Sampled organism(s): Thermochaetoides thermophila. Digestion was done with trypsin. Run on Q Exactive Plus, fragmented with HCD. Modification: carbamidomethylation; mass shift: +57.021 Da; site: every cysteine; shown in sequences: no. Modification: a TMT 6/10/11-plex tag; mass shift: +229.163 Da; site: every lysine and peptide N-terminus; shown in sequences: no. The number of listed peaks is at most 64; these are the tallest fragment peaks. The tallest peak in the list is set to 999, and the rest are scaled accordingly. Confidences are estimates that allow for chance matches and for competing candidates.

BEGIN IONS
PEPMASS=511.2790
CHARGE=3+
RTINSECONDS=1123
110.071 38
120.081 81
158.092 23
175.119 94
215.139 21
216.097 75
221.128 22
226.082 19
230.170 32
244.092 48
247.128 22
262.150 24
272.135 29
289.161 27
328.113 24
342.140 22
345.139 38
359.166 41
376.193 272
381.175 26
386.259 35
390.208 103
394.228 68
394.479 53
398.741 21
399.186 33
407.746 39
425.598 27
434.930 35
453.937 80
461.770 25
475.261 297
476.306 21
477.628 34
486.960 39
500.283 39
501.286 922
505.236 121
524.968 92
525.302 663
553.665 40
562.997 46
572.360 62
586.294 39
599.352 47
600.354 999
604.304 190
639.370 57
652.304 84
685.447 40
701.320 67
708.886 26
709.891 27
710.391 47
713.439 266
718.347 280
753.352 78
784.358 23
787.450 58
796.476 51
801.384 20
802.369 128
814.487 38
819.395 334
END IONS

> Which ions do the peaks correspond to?
600.354 b4 | 501.286 b3 | 819.395 y7 | 475.261 y4 | 718.347 y6 | 376.193 y3 | 713.439 b5 | 604.304 y5 | 802.369 y7-NH3 | 175.119 y1 | 216.097 internal TN | 701.320 y6-NH3 | 572.360 a4 | 796.476 b6-H2O | 244.092 internal NE | 359.166 y3-NH3 | 685.447 a5 | 586.294 y5-H2O | 814.487 b6 | 345.139 internal TNE | 386.259 b2 | 230.170 whole tag | 272.135 y2-NH3 | 289.161 y2 | 158.092 y1-NH3 | 215.139 internal IT | 801.384 y7-H2O | 226.082 internal NE-H2O

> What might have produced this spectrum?
GVDVITNEVSNR (confident)

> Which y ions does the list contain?
y1, y2, y3, y4, y5, y6 and y7.